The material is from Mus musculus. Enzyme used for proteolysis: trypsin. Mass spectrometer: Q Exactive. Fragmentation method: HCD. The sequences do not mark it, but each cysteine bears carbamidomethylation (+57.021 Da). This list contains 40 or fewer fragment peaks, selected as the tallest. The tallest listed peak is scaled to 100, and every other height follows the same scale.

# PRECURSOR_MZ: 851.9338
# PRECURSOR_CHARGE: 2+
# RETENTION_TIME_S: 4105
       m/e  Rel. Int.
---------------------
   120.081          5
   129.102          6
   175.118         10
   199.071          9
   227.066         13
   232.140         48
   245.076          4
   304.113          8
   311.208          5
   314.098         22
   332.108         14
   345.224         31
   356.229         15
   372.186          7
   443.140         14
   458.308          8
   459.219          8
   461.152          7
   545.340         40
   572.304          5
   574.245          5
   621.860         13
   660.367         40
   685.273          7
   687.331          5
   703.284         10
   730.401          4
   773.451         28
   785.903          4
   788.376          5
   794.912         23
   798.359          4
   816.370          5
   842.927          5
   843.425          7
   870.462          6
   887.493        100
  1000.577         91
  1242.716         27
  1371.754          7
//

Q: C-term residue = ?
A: The residue is arginine (R).

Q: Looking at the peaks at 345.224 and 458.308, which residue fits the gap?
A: Gap of 113.084 observed, consistent with residue mass 113.084 for leucine or isoleucine (L/I).

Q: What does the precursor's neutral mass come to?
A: Taking the proton mass 1.00728 off the m/z and then multiplying by 2 gives 1701.853 Da.

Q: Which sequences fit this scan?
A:
- (+42.01)-SDSEK(+114.04)LNLDSIIGR, probability 0.99

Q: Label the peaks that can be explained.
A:
y1 175.118
y2 232.140
y3 345.224
y4 458.308
y5 545.340
y6 660.367
y7 773.451
y8 887.493
y9 1000.577
y10 1242.716
y10^2 621.860
y11 1371.754
b2 245.076
b3 332.108
b4 461.152
b5 703.284
b6 816.370
y8-17 870.462
b2-18 227.066
b3-18 314.098
b4-18 443.140
b5-18 685.273
b6-18 798.359
a3 304.113
a6 788.376
precursor-18^2 842.927
precursor-17^2 843.425
internal K(+114.04)L 356.229
internal EK(+114.04) 372.186
internal SEK(+114.04) 459.219
internal SEK(+114.04)L 572.304
internal DSEK(+114.04) 574.245

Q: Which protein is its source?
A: Serine/threonine-protein phosphatase PP1-alpha catalytic subunit (Ppp1ca, P62137), residues 2 to 15.

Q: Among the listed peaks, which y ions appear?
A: y1, y2, y3, y4, y5, y6, y7, y8, y9, y10 and y11.

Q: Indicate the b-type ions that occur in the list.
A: b2, b3, b4, b5 and b6.